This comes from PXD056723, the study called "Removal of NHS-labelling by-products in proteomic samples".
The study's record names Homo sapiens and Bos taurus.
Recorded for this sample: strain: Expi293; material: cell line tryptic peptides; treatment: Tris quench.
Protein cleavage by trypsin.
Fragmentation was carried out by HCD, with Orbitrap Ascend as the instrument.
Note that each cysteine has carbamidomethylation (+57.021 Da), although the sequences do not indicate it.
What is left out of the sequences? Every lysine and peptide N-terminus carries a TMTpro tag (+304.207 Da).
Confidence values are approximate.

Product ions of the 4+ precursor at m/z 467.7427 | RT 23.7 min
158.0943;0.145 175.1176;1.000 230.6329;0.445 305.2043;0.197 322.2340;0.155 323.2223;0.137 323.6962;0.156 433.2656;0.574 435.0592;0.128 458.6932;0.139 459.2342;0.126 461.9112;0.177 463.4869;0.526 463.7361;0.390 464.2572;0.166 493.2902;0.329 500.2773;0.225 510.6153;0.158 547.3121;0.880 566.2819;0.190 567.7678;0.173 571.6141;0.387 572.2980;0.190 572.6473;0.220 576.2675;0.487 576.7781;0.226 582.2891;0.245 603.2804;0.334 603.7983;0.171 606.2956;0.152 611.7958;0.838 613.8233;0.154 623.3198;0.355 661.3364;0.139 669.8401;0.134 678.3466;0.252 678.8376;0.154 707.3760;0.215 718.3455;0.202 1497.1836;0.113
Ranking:
  QNVAYNREEERR | near certain, 99%
PTMs: only the fixed ones | Matched intensity: 53% | Backbone bonds with an ion: 6 of 11 | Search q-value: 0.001 | Protein match: Receptor-interacting serine/threonine-protein kinase 1 (RIPK1, Q13546) | Observed mass: 1866.942 Da | Residues whose order the peaks leave open: A4-R7, E10-R11
Peak identities: 175.12 y1, 230.63 y3^2+, 718.35 y5, 611.80 y9^2+, 661.34 y10^2+, 433.27 b1, 547.31 b2, 158.09 y1-NH3, 567.77 y8-NH3^2+, 603.28 y9-NH3^2+, 463.49 precursor-NH3^4+, 623.32 precursor^3+, 463.74 precursor-NH3^4+ iso1